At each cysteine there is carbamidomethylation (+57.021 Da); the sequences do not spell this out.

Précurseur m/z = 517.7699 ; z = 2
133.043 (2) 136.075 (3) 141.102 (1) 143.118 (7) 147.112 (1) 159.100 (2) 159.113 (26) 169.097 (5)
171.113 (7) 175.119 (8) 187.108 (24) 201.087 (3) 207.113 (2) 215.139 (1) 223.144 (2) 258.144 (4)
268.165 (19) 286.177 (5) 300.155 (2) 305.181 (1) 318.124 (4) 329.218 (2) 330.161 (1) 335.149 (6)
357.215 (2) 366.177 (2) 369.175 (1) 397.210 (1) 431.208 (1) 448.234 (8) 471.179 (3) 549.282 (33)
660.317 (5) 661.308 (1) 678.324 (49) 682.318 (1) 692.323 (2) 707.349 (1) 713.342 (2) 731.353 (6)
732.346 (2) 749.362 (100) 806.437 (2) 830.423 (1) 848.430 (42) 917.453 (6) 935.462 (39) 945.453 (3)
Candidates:
* VSVAETLCR (prob. 0.99)
Modified residues: only the fixed ones
Molecular formula: C42H75N13O15S
Monoisotopic mass: 1033.5226 Da
Precursor mass error: +2.5 ppm
Explained intensity: 93%
Cleavages seen: 8 of 8
Interpreted peaks:
- 175.119: y1
- 335.149: y2
- 448.234: y3
- 549.282: y4
- 678.324: y5
- 749.362: y6
- 848.430: y7
- 935.462: y8
- 187.108: b2
- 286.177: b3
- 357.215: b4
- 318.124: y2-17
- 431.208: y3-17
- 660.317: y5-18
- 731.353: y6-18
- 366.177: y6-18(2+)
- 830.423: y7-18
- 917.453: y8-18
- 169.097: b2-18
- 268.165: b3-18
- 159.113: a2
- 329.218: a4
- 143.118: VA-28 internal
- 171.113: VA internal
- 201.087: AE internal
- 215.139: TL internal
- 258.144: SVA internal
- 300.155: VAE internal
- 133.043: immonium C(cam)

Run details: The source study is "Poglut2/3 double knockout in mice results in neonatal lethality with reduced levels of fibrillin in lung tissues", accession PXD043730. The origin of the sample is Mus musculus. Proteins were cut into peptides with trypsin. Instrument: Q Exactive; fragmentation: HCD.